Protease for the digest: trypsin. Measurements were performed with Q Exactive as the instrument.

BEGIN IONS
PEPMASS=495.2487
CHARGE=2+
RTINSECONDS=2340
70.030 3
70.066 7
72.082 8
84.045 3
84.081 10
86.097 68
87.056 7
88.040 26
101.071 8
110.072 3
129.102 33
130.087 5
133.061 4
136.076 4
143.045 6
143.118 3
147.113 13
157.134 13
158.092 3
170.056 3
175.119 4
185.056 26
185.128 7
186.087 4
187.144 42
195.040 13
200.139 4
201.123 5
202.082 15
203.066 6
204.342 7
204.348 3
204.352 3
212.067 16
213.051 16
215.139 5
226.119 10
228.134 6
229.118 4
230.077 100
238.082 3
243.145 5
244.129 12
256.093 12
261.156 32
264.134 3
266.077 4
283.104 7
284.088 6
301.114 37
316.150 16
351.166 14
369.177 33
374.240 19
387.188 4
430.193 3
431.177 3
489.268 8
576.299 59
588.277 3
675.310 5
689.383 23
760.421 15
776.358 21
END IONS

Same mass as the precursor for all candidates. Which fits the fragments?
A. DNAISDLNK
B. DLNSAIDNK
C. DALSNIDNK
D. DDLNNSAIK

The answer is DNAISDLNK, option A. b and y ions matched: 9 for A, 5 for B, 4 for C and 1 for D.

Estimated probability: 0.99
Annotated peaks:
* 84.081 = K-NH3 immonium
* 86.097 = L/I immonium
* 87.056 = N immonium
* 88.040 = a1
* 129.102 = y1-H2O
* 130.087 = y1-NH3
* 147.113 = y1
* 157.134 = int. AI-CO
* 158.092 = int. NA-CO
* 185.056 = int. SD-H2O
* 185.128 = int. AI
* 186.087 = int. NA
* 200.139 = int. LN-CO
* 201.123 = int. IS
* 202.082 = a2
* 203.066 = int. SD
* 212.067 = b2-H2O
* 213.051 = b2-NH3
* 228.134 = int. LN
* 229.118 = int. DL
* 230.077 = b2
* 243.145 = y2-H2O
* 244.129 = y2-NH3
* 261.156 = y2
* 283.104 = b3-H2O
* 284.088 = b3-NH3
* 301.114 = b3
* 316.150 = int. ISD
* 374.240 = y3
* 387.188 = int. AISD
* 430.193 = int. SDLN
* 489.268 = y4
* 576.299 = y5
* 689.383 = y6
* 760.421 = y7